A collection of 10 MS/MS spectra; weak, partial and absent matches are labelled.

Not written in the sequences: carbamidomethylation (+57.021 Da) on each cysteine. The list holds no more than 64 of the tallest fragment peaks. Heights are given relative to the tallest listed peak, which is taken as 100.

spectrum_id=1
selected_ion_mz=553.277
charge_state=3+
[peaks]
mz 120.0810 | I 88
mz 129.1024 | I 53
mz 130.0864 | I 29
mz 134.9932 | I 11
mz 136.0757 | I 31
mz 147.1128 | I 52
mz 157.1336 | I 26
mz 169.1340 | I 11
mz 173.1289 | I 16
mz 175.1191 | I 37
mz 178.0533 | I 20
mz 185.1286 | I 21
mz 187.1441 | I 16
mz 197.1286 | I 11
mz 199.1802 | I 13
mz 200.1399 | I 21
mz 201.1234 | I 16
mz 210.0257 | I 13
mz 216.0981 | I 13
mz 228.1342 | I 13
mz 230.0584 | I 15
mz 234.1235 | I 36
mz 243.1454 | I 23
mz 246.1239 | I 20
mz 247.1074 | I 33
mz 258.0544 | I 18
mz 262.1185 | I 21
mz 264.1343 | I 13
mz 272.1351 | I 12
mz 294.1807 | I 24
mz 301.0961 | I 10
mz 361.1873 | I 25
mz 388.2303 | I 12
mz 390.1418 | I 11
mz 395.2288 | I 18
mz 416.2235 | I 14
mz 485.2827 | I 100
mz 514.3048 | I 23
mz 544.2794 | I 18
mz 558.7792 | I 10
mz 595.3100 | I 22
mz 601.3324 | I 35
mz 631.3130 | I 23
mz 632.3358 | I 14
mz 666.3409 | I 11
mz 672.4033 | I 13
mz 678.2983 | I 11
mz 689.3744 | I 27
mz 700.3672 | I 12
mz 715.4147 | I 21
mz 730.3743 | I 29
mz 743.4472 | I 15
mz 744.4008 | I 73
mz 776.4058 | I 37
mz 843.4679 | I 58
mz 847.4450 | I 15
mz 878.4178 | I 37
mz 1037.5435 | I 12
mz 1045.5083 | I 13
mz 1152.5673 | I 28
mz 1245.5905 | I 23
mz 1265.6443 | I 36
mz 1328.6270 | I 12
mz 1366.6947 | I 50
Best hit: QYTLDRNTAAETFK (near certain, 99%)
Peak labels: 147.1128 y1, 294.1807 y2, 395.2288 y3, 595.3100 y5, 666.3409 y6, 1037.5435 y9, 1152.5673 y10, 1265.6443 y11, 1366.6947 y12, 129.1024 y1-H2O, 130.0864 y1-NH3, 1045.5083 b9-H2O, 558.7792 b10-H2O++, 1245.5905 b11-H2O, 264.1343 a2, 120.0810 imm F, 136.0757 imm Y

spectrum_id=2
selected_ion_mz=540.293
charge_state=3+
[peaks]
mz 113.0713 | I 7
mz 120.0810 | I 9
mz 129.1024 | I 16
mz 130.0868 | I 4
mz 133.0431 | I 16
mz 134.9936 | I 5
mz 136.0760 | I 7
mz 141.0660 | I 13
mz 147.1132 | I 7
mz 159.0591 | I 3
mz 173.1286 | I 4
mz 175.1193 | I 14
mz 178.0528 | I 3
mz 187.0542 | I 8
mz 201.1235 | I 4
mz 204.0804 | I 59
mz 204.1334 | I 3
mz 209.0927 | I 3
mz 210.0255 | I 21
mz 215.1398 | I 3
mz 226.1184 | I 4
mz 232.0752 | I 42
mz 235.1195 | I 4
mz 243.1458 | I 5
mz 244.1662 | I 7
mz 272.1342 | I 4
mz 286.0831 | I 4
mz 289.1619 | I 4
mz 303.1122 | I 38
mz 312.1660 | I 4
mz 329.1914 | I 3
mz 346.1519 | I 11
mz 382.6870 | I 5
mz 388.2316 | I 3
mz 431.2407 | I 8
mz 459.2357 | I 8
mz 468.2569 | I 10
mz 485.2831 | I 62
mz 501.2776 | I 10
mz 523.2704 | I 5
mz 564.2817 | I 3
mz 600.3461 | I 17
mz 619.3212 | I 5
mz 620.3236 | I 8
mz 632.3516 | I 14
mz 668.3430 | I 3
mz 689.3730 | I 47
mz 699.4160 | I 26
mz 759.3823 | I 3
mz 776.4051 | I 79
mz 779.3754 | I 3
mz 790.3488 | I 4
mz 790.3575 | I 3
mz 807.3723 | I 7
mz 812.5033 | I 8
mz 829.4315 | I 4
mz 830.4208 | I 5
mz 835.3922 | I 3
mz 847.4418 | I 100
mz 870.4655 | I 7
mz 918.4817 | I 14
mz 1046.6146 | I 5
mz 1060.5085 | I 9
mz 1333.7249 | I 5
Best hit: (+43.01)-NKDTAPHIVVATPGR (long shot, 30%)
Peak labels: 175.1193 y1, 329.1914 y3, 501.2776 y5, 600.3461 y6, 699.4160 y7, 812.5033 y8, 1046.6146 y10, 1333.7249 y13, 807.3723 b7, 312.1660 y3-NH3, 790.3488 b7-NH3, 779.3754 a7

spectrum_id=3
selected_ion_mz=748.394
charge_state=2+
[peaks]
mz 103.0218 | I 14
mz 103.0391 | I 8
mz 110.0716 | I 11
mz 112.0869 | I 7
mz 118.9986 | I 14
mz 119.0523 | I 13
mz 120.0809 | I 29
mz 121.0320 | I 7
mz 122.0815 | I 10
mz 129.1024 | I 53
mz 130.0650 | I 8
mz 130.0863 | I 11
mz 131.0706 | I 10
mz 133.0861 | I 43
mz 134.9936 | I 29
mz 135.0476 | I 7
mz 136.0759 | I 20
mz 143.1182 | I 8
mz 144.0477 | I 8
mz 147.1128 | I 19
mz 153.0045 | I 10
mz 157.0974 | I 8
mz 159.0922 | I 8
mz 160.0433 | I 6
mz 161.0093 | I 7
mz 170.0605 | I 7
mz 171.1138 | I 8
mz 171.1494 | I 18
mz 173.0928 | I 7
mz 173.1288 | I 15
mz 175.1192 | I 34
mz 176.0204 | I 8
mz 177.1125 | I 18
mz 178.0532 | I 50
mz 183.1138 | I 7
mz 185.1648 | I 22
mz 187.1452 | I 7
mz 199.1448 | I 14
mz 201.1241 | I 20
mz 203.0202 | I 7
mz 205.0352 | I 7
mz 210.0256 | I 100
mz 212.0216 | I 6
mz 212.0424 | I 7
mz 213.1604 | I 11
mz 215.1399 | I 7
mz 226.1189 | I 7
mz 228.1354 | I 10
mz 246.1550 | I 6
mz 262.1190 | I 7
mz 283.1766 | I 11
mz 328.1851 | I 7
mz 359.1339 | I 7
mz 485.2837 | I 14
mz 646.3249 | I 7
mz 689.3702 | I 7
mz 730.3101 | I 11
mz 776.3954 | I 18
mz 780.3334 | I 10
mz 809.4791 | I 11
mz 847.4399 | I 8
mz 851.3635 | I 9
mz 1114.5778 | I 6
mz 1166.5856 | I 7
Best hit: IEREGTDISIVTY (toss-up, 45%) / DAAPAPGSAEASLLPK picked at isotope +1 (long shot, 15%)
The evidence is split between these peptides.
Peak labels (top candidate): 1114.5778 b10, 215.1399 a2, 112.0869 imm R-NH3, 136.0759 imm Y

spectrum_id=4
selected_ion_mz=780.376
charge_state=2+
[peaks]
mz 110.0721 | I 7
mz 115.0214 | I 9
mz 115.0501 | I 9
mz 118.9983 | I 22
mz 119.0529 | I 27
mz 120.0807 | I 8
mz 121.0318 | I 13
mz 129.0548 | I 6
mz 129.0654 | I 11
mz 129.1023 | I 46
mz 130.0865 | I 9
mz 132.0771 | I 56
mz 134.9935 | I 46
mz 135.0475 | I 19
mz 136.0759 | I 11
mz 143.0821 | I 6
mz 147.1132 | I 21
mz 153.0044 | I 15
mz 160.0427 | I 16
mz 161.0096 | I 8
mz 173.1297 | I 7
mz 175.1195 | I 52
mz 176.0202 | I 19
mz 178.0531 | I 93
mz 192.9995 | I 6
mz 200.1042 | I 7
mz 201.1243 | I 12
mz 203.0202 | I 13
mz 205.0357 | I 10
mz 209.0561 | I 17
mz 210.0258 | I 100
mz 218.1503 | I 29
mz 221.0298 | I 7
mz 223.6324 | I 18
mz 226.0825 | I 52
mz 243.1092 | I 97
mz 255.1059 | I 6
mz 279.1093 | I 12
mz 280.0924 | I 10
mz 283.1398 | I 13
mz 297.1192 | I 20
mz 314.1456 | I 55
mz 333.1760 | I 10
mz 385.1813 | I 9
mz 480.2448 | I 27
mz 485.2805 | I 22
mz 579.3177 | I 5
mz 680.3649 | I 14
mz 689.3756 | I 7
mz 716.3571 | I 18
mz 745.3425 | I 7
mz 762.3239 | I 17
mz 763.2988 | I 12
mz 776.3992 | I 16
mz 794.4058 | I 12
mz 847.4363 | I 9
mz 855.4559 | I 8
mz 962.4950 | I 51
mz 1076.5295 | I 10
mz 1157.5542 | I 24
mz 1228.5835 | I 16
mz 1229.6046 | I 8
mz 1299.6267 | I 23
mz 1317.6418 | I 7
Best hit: QAAM(+15.99)NPHNTVFDAK (very likely, 85%)
Peak labels: 147.1132 y1, 218.1503 y2, 333.1760 y3, 480.2448 y4, 579.3177 y5, 680.3649 y6, 794.4058 y7, 200.1042 b2, 129.1023 y1-H2O, 130.0865 y1-NH3, 201.1243 y2-NH3, 776.3992 y7-H2O, 110.0721 imm H, 120.0807 imm F

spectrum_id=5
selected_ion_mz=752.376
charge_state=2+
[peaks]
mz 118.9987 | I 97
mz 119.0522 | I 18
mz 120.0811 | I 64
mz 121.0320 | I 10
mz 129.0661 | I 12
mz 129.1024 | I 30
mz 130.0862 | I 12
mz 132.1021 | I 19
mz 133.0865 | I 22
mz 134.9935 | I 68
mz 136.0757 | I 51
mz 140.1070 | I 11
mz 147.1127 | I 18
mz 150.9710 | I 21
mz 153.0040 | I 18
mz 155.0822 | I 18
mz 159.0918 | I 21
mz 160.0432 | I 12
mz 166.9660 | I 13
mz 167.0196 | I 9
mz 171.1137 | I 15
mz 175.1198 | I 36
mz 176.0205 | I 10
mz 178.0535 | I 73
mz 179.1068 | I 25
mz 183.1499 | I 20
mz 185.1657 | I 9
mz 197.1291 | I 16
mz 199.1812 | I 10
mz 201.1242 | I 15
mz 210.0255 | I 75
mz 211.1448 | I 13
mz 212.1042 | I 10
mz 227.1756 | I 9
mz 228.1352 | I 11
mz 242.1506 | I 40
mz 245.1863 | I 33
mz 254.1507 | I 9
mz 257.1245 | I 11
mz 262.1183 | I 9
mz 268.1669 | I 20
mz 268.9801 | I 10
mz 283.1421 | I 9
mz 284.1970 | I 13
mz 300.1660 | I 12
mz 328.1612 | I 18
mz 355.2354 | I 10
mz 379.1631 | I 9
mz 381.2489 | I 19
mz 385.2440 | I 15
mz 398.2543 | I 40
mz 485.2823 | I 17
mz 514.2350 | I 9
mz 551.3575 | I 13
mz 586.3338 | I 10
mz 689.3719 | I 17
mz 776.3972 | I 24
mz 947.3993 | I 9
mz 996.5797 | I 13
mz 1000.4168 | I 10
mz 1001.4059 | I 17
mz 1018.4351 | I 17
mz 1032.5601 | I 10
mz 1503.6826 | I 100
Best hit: GAAGAWMMNGALQIL (very likely, 90%)
Peak labels: 132.1021 y1, 245.1863 y2, 129.0661 b2, 257.1245 b4, 328.1612 b5, 514.2350 b6, 947.3993 b10, 1018.4351 b11, 227.1756 y2-H2O, 355.2354 y3-H2O, 1000.4168 b11-H2O, 1001.4059 b11-NH3, 300.1660 a5, 159.0918 imm W

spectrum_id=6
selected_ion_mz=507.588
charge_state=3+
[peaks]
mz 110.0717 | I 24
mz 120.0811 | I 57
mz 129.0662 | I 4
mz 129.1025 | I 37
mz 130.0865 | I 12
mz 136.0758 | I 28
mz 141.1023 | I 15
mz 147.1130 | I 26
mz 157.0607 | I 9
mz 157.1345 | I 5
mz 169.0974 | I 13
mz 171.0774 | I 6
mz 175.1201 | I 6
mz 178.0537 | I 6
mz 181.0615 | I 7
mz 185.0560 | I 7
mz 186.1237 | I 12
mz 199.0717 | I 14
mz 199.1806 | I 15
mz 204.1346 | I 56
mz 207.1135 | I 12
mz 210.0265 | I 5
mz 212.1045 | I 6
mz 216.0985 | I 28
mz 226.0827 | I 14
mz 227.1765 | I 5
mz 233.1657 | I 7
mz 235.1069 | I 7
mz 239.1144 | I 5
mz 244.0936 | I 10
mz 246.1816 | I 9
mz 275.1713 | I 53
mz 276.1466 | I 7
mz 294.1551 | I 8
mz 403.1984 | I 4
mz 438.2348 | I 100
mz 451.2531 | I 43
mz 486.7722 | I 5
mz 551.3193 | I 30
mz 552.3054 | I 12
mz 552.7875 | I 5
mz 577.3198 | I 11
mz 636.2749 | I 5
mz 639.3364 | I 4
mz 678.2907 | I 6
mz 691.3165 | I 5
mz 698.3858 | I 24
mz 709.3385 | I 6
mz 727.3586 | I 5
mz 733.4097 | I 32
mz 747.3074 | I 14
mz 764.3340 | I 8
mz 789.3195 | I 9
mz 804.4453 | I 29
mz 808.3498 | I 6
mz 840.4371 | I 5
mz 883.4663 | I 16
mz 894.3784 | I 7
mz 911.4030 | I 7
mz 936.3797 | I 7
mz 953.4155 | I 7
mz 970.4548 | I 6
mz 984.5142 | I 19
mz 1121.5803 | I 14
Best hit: NESSEVAALSGEISK (toss-up, 60%)
Peak labels: 147.1130 y1, 733.4097 y7, 804.4453 y8, 552.3054 y11++, 639.3364 y13++, 244.0936 b2, 129.1025 y1-H2O, 130.0865 y1-NH3, 226.0827 b2-H2O, 970.4548 b10-H2O, 216.0985 a2

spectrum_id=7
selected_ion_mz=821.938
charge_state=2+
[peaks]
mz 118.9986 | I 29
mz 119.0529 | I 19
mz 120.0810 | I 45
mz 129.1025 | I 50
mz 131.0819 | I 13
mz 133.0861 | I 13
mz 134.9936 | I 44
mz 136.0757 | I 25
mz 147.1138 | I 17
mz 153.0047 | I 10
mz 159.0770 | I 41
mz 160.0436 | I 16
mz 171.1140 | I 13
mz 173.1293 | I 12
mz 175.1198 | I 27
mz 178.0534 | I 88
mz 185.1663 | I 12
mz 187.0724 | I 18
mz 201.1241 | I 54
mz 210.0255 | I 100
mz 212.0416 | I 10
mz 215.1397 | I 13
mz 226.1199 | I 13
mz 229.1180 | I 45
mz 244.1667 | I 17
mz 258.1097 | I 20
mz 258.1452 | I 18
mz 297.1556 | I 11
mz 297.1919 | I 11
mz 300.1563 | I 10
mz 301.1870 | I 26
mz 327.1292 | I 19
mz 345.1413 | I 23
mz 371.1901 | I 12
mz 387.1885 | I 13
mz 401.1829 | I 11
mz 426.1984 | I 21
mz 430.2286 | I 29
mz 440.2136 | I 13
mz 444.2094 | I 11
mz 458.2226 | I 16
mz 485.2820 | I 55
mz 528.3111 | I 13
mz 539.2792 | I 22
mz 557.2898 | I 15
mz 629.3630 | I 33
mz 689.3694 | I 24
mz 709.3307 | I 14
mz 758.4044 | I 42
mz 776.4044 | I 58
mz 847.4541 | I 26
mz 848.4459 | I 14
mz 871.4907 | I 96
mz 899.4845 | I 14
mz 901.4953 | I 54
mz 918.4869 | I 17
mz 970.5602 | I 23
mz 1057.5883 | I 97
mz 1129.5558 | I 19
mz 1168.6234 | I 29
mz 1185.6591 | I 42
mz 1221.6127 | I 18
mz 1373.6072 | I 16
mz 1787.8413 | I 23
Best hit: SAEGLQSVLETNLGPK (near certain, 99%)
Peak labels: 147.1138 y1, 244.1667 y2, 301.1870 y3, 528.3111 y5, 629.3630 y6, 758.4044 y7, 871.4907 y8, 970.5602 y9, 1057.5883 y10, 1185.6591 y11, 159.0770 b2, 345.1413 b4, 458.2226 b5, 129.1025 y1-H2O, 1168.6234 y11-NH3, 327.1292 b4-H2O, 440.2136 b5-H2O, 131.0819 a2, 430.2286 a5, 258.1097 int. AEG, 300.1563 int. EGL

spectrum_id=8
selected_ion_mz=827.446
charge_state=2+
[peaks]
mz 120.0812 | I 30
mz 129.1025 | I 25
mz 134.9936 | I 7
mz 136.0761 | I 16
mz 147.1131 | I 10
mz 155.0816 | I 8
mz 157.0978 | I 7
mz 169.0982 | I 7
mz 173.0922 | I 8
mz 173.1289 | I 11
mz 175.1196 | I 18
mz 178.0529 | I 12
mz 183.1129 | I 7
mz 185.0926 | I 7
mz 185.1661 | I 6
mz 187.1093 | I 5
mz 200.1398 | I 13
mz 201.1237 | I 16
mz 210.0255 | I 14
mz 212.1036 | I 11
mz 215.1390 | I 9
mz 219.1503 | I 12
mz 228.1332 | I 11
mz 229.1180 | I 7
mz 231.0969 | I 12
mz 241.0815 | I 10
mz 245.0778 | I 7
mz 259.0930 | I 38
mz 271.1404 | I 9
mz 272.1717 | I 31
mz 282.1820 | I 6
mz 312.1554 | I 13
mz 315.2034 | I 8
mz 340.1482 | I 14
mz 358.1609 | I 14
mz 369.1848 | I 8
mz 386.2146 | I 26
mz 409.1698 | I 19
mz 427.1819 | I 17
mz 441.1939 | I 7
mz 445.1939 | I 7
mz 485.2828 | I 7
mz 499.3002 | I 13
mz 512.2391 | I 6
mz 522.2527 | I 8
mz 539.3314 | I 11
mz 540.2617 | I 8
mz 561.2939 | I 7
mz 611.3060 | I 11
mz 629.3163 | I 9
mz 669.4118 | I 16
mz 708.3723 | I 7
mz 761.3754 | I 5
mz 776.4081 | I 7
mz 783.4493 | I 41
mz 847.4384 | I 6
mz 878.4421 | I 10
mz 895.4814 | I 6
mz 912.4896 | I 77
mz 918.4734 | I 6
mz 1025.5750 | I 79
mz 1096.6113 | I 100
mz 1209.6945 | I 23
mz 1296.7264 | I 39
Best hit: EEVSLAIENGIINPR (near certain, 99%)
Peak labels: 175.1196 y1, 272.1717 y2, 386.2146 y3, 499.3002 y4, 669.4118 y6, 783.4493 y7, 912.4896 y8, 1025.5750 y9, 1096.6113 y10, 1209.6945 y11, 1296.7264 y12, 259.0930 b2, 358.1609 b3, 445.1939 b4, 629.3163 b6, 369.1848 y3-NH3, 241.0815 b2-H2O, 340.1482 b3-H2O, 427.1819 b4-H2O, 540.2617 b5-H2O, 611.3060 b6-H2O, 231.0969 a2, 169.0982 int. VS-H2O, 173.1289 int. SL-CO, 183.1129 int. SL-H2O, 187.1093 int. VS, 200.1398 int. IN-CO, 201.1237 int. SL, 212.1036 int. NP, 228.1332 int. IN, 229.1180 int. EV

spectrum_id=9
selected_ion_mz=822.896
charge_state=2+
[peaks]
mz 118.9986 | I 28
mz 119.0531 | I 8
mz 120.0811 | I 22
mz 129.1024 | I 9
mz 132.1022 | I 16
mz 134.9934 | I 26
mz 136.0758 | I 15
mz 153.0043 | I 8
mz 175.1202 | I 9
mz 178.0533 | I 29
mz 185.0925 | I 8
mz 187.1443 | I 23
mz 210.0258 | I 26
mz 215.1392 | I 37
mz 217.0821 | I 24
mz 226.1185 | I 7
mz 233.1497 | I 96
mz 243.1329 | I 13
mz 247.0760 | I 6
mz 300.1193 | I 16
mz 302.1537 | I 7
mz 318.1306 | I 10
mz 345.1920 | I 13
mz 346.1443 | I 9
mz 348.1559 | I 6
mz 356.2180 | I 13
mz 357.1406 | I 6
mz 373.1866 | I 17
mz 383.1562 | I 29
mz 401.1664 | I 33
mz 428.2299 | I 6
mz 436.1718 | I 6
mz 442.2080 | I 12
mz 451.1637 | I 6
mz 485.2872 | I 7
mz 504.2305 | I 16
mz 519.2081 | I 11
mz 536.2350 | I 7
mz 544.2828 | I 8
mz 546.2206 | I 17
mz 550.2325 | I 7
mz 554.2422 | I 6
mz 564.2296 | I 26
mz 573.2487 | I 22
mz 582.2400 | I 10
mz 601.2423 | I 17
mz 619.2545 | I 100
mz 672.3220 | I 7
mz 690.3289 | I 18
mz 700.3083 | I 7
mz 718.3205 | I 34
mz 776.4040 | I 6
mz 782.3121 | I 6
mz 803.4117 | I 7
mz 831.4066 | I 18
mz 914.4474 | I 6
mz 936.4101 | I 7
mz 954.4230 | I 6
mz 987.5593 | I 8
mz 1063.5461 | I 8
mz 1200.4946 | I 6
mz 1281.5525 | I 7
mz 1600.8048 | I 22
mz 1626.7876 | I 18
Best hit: TDTTYPAGFMDVITL (near certain, 99%)
Peak labels: 132.1022 y1, 233.1497 y2, 1063.5461 y10, 217.0821 b2, 318.1306 b3, 582.2400 b5, 954.4230 b9, 1200.4946 b11, 215.1392 y2-H2O, 300.1193 b3-H2O, 401.1664 b4-H2O, 564.2296 b5-H2O, 936.4101 b9-H2O, 1281.5525 b12-H2O, 554.2422 a5, 226.1185 int. PAG, 346.1443 int. MDV, 373.1866 int. PAGF, 451.1637 int. GFMD, 504.2305 int. PAGFM, 619.2545 int. PAGFMD, 120.0811 imm F, 136.0758 imm Y

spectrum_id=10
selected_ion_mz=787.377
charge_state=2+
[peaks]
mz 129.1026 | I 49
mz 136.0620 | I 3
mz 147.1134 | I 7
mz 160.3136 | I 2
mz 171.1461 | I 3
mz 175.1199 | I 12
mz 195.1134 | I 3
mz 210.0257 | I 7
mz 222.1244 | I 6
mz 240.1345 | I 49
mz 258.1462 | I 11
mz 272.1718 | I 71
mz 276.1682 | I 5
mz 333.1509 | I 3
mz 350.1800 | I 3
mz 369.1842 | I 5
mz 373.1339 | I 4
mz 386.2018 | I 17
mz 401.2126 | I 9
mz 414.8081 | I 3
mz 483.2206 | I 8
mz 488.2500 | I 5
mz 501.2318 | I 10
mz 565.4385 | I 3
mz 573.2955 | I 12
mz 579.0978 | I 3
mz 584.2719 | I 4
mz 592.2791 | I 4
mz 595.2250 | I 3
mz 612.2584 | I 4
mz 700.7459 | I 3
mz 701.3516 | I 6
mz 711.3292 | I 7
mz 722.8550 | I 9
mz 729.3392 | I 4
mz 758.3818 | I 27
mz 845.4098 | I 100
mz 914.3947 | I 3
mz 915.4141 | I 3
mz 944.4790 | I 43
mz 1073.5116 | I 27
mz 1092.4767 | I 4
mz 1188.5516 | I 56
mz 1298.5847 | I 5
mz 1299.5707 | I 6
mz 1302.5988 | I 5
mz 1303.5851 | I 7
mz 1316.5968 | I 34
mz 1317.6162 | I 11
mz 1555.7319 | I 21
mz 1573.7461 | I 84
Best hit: EKQDEVSGQTAEPR (near certain, 99%)
Peak labels: 175.1199 y1, 272.1718 y2, 401.2126 y3, 573.2955 y5, 701.3516 y6, 758.3818 y7, 845.4098 y8, 944.4790 y9, 1073.5116 y10, 1188.5516 y11, 1316.5968 y12, 722.8550 y13++, 258.1462 b2, 386.2018 b3, 501.2318 b4, 729.3392 b6, 1302.5988 b12, 1298.5847 y12-H2O, 1299.5707 y12-NH3, 240.1345 b2-H2O, 369.1842 b3-NH3, 483.2206 b4-H2O, 612.2584 b5-H2O, 711.3292 b6-H2O, 1573.7461 precursor, 373.1339 int. QDE

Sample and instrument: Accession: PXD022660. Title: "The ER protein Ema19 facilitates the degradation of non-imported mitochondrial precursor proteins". Species listed for the study: Chlamydomonas reinhardtii and Saccharomyces cerevisiae. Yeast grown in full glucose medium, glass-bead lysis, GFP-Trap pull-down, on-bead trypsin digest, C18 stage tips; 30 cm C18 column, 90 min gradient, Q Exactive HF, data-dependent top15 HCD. The proteins underwent trypsin digestion. Spectra were acquired on Q Exactive HF. Where isotope peaks gave a fragment's charge, it was converted to its singly charged m/z.